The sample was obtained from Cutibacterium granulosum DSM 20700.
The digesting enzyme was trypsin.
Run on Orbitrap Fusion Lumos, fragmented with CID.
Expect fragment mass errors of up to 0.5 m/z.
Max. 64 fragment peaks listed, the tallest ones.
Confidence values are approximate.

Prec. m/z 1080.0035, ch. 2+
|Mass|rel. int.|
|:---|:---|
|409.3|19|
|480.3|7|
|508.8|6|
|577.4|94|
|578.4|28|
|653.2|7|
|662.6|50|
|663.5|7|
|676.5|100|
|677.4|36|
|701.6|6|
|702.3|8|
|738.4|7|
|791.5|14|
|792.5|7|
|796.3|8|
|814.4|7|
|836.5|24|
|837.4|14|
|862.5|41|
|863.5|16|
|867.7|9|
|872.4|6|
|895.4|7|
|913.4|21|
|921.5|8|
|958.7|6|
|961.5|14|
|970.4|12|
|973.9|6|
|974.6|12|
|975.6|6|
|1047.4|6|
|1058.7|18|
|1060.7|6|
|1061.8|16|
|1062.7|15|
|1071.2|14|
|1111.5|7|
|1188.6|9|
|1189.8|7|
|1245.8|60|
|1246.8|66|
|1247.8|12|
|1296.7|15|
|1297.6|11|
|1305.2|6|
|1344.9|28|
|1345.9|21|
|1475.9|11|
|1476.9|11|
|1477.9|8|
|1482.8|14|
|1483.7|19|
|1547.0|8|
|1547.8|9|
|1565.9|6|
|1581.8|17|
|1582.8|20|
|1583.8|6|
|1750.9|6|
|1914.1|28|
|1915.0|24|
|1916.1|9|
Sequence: TVC(+57.02)VPRTVGMPC(+57.02)SPC(+57.02)PQGR
P(correct): 0.90
Modifications: carbamidomethylation on C3, carbamidomethylation on C12 and carbamidomethylation on C15 | Formula: C87H147N29O27S4 | Calculated mass: 2157.9904 Da | Order not fixed by the main ion series: T1-T7, G9-M10, C12-R19
Labelled peaks: 1246.8 y11 | 913.4 b8 | 1058.7 y9 | 1071.2 prec-H2O^2 | 961.5 y8 | 1247.8 y11 iso1 | 814.4 b7